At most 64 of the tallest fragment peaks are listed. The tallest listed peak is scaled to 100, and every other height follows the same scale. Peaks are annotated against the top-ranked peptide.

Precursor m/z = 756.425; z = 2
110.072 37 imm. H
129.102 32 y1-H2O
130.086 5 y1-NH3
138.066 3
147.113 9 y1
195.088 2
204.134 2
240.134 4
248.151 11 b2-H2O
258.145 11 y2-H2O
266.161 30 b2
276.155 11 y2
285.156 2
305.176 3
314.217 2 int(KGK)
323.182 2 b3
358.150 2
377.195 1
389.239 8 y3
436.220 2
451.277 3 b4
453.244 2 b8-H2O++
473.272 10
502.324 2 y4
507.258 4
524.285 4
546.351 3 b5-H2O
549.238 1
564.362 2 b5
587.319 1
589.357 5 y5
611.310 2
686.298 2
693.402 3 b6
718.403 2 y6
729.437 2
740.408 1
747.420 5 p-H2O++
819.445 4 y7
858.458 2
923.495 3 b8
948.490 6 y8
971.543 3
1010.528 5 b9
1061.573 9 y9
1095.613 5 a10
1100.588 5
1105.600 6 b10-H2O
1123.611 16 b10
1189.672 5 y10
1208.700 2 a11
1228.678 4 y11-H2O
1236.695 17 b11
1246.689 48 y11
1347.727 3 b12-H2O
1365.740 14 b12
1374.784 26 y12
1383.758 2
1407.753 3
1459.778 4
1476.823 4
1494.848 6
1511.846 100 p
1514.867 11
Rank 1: HKGKLETESLLEK
Match probability: 0.99
Also possible: -
Mods: none | Formula: C66H114N18O22 | Calculated mass: 1510.8355 Da | Matched intensity: 84% | Bonds covered: 12 of 12 | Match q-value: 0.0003 | Protein: NAD-dependent epimerase/dehydratase domain-containing protein (LOC100821428, I1IIN2) | Taxon: Brachypodium distachyon

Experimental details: Sample: Brachypodium distachyon. Conditions of this sample: material: leaf; health: healthy; extract: co-immunoprecipitation eluate, in-gel trypsin digest. Digestion: trypsin. The experiment used Q Exactive HF as its mass spectrometer. Multiply charged fragments may be listed at their singly charged m/z, since the data were charge-deconvoluted.